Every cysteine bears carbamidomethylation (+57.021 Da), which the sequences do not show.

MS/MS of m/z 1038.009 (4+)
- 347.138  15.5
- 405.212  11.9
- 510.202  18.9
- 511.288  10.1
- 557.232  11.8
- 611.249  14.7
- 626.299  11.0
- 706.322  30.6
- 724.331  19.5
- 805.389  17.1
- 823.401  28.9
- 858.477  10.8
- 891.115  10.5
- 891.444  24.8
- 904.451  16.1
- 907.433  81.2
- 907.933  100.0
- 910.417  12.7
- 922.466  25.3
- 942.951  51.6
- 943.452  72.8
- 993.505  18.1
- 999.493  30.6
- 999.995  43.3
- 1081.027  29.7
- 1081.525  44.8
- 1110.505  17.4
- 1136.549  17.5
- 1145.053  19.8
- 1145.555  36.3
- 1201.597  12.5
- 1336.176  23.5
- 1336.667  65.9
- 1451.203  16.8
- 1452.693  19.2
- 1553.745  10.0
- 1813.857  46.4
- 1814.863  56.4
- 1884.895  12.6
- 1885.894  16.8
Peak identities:
m/z 626.30: y5
m/z 910.42: y7
m/z 1110.51: y9
m/z 1452.69: y13
m/z 1553.75: y14
m/z 1813.86: y16
m/z 907.43: y16^2+
m/z 1884.90: y17
m/z 942.95: y17^2+
m/z 999.49: y18^2+
m/z 1081.03: y19^2+
m/z 1145.05: y20^2+
m/z 1201.60: y21^2+
m/z 1336.18: y24^2+
m/z 891.12: y24^3+
m/z 347.14: b4
m/z 510.20: b5
m/z 611.25: b6
m/z 724.33: b7
m/z 823.40: b8
m/z 922.47: b9
m/z 993.51: b10
m/z 1136.55: y20-17^2+
m/z 706.32: b7-18
m/z 805.39: b8-18
m/z 858.48: b9-64
m/z 904.45: b9-18
m/z 405.21: internal LQY
m/z 511.29: internal PATLQ
m/z 891.44: y24^3+ 13C
m/z 907.93: y16^2+ 13C
m/z 943.45: y17^2+ 13C
m/z 1000.00: y18^2+ 13C
m/z 1081.53: y19^2+ 13C
m/z 1145.56: y20^2+ 13C
m/z 1336.67: y24^2+ 13C
m/z 1814.86: y16 13C
m/z 1885.89: y17 13C
Sequences that fit: {"GAM(ox)AYTIVVAANANDPATLQYLAPYTGATLAEHFMYQGK": "firm"}
Modified residues: oxidation on M3 | Formula: C187H282N46O57S2 | Theoretical neutral mass: 4148.0023 Da | Explained intensity: 97% | Bond coverage: 19 of 38 | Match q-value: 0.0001 | Species: Synechocystis sp. | Neutral mass: 4148.007 Da

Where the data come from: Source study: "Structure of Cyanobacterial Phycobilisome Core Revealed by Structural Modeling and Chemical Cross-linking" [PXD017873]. The biological source of the sample is Synechocystis sp. PCC 6803 substr. GT-S. Experimental condition: treatment: BS3 chemical cross-linking. Proteins were proteolysed with trypsin. These spectra were measured on Q Exactive HF.